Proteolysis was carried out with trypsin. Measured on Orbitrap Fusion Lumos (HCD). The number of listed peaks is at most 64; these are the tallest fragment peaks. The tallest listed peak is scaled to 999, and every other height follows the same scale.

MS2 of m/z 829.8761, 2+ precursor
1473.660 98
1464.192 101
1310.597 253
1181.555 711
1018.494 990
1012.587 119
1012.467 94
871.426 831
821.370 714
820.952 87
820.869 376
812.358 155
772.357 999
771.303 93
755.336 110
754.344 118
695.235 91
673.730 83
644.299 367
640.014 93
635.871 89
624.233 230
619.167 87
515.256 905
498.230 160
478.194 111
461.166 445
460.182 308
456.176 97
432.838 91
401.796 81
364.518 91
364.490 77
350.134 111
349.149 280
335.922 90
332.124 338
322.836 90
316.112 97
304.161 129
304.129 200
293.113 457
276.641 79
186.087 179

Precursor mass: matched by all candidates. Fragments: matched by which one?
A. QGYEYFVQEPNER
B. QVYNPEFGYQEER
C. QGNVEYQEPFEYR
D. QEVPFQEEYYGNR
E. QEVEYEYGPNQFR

A, i.e. QGYEYFVQEPNER. Counting the matched b and y ions gives 12 for A, 1 for B, 2 for C, 0 for D and 0 for E.

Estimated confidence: near certain, 99%
Ions assigned: [(186.09, "b(2)"), (293.11, "int(YE)"), (304.16, "y(2)"), (332.12, "b(3)-NH3"), (349.15, "b(3)"), (350.13, "int(GYE)"), (456.18, "int(YEY)"), (460.18, "b(4)-H2O"), (461.17, "b(4)-NH3"), (478.19, "b(4)"), (498.23, "y(4)-NH3"), (515.26, "y(4)"), (624.23, "b(5)-NH3"), (644.30, "y(5)"), (754.34, "y(6)-H2O"), (755.34, "y(6)-NH3"), (771.30, "b(6)-NH3"), (772.36, "y(6)"), (820.87, "prec-H2O++"), (821.37, "prec-H2O++ isotope"), (871.43, "y(7)"), (1018.49, "y(8)"), (1181.56, "y(9)"), (1310.60, "y(10)"), (1473.66, "y(11)")]